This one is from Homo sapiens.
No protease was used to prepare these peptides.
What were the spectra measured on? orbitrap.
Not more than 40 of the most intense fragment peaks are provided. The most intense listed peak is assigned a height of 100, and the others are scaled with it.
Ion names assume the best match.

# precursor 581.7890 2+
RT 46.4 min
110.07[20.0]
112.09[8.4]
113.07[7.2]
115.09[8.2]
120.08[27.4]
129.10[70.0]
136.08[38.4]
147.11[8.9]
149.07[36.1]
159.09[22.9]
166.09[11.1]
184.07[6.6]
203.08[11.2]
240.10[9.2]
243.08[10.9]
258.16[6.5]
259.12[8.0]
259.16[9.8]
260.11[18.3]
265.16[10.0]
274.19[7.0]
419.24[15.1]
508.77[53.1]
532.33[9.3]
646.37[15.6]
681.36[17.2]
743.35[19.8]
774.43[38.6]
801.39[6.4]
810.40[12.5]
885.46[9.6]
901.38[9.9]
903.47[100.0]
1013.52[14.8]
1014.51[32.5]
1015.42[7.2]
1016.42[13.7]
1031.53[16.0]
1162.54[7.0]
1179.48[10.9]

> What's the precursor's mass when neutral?
(m/z − 1.00728) × 2 = 1161.563 Da.

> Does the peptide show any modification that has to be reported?
No.

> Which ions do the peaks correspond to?
419.24 y3 +RLM | 532.33 y4 +I | 646.37 y5 +N | 774.43 y6 +Q | 903.47 y7 +E | 1031.53 y8 +Q | 260.11 b2 +MQ | 1013.52 b8 | 885.46 y7-18 | 1014.51 y8-17 | 243.08 b2-17 | 112.09 immonium R-17

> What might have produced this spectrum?
1) MQEQNIRLM (99%)

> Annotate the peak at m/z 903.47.
m/z 903.47, ion y7, the last 7 residues (EQNIRLM), charge 1+.

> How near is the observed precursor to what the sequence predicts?
Against the calculated m/z of 581.7890, the error is 0.0 ppm.